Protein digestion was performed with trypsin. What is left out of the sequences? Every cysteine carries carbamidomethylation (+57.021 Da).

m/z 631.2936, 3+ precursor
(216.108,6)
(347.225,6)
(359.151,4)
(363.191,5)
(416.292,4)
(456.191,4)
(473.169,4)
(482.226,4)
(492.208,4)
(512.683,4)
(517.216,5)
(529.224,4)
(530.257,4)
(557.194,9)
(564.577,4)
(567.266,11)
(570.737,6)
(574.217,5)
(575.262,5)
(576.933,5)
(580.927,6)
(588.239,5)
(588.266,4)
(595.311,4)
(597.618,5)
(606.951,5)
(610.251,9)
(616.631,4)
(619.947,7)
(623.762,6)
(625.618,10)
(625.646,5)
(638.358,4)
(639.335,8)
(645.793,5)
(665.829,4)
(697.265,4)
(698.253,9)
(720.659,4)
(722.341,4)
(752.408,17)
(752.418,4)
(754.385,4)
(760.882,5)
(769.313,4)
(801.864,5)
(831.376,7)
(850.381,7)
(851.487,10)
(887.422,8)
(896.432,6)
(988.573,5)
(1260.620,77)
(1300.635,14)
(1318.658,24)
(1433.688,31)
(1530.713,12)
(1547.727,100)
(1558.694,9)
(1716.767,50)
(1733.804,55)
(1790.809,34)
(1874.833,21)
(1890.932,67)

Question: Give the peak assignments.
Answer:
y3: 347.225
b9-NH3++: 512.683
b5-NH3: 557.194
b10++: 570.737
b5: 574.217
y10++: 595.311
precursor-NH3+++: 625.618
y5: 639.335
y6: 752.418
y7: 851.487
y11-H2O: 1300.635
y11: 1318.658
y12: 1433.688
y13-NH3: 1530.713
y13: 1547.727
y14-NH3: 1716.767
y14: 1733.804
y15: 1790.809

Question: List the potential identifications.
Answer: TGWNDENSHVIEYSLK, secure

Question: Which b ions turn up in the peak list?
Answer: b5 and b10.

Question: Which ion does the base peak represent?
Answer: m/z 1547.727 is y13: the last 13 residues (NDENSHVIEYSLK), charge 1+.

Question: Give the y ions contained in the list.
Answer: y3, y5, y6, y7, y10, y11, y12, y13, y14 and y15.

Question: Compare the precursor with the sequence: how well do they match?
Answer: Using the theoretical m/z of 631.2989, one obtains an error of -8.4 ppm.